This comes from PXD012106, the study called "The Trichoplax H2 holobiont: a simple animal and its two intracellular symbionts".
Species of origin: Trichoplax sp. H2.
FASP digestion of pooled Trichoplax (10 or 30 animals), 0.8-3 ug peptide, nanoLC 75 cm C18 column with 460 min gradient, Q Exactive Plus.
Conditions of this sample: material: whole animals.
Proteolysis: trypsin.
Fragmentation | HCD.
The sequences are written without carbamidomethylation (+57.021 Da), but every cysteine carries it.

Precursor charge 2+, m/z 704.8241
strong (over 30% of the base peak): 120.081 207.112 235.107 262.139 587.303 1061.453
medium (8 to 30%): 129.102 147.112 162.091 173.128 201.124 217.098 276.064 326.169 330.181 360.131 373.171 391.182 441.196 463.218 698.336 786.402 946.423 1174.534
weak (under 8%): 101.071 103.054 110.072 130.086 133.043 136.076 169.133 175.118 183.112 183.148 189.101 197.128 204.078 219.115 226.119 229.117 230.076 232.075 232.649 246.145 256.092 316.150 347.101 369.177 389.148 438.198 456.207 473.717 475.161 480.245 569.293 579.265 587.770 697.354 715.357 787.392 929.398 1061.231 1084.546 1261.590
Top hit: FSLDCAQPVEDK (near certain)
Modified residues: only the fixed ones
Calculated mass: 1407.6340 Da
Precursor mass error: -0.3 ppm
Bonds covered: 9 of 11
Protein: Large ribosomal subunit protein eL22 (TRIADDRAFT_18459, B3RI65)
Position in protein: 9-20
Neutral mass: 1407.634 Da
Peak identities: {"101.071": "immonium Q", "120.081": "immonium F", "129.102": "y1-H2O", "130.086": "y1-NH3", "133.043": "immonium C(cam)", "147.112": "y1", "169.133": "int PV-CO", "173.128": "int SL-CO", "183.112": "int SL-H2O", "197.128": "int PV", "201.124": "int SL", "204.078": "int CA-CO", "207.112": "a2", "217.098": "b2-H2O", "226.119": "int QP", "229.117": "int LD", "232.075": "int CA", "235.107": "b2", "262.139": "y2", "276.064": "int DC", "316.150": "int SLD", "326.169": "int PVE", "330.181": "b3-H2O", "347.101": "int DCA", "360.131": "int CAQ", "373.171": "y3-H2O", "389.148": "int LDC", "391.182": "y3", "441.196": "int PVED", "463.218": "b4", "473.717": "y8++", "475.161": "int DCAQ", "569.293": "y5-H2O", "579.265": "y10-NH3++", "587.303": "y5", "587.770": "y10++", "697.354": "y6-H2O", "698.336": "y6-NH3", "715.357": "y6", "786.402": "y7", "929.398": "y8-NH3", "946.423": "y8", "1061.453": "y9", "1174.534": "y10"}